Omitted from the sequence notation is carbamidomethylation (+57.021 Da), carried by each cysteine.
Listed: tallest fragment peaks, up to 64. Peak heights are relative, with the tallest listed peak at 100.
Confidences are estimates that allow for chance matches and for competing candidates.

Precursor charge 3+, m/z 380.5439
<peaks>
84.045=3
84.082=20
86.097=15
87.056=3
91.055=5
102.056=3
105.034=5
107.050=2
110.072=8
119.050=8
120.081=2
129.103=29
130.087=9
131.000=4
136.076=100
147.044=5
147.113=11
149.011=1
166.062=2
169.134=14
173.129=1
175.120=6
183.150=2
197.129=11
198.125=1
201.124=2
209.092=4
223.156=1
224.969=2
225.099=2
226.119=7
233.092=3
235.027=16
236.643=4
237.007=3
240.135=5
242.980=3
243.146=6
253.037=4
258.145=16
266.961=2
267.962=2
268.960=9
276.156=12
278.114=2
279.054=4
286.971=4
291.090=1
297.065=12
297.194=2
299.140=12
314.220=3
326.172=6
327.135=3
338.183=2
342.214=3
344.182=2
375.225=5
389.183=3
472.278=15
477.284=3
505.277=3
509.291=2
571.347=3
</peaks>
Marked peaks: [(136.076, "Imm-Y"), (129.103, "y1-H2O"), (84.082, "Imm-K-NH3"), (258.145, "y2-H2O"), (472.278, "y4"), (169.134, "int VP-CO"), (299.140, "a2"), (276.156, "y2"), (147.113, "y1"), (197.129, "int VP"), (130.087, "y1-NH3"), (243.146, "int NK"), (326.172, "int PVE"), (375.225, "y3"), (236.643, "y4^2"), (102.056, "Imm-E"), (327.135, "b2"), (571.347, "y5"), (84.045, "Imm-E-H2O"), (342.214, "int NKV"), (87.056, "Imm-N"), (505.277, "int YNKV"), (278.114, "int YN")]
Peptide: YYNKVPVEK, near certain, 99%
Modified residues: none
Error: +6.7 ppm
Explained intensity: 63%
Bonds covered: 6 of 8
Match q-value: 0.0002
Source protein: DNA topoisomerase 1 (TOP1, P11387)
Protein positions: 537-545
Taxon: Homo sapiens
Stretches of unproven order: N3-K4

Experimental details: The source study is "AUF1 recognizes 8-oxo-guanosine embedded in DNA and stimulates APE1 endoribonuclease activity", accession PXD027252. Species sampled: Homo sapiens. The proteins underwent trypsin digestion. Peptides were fragmented with HCD and the spectra were recorded on Q Exactive.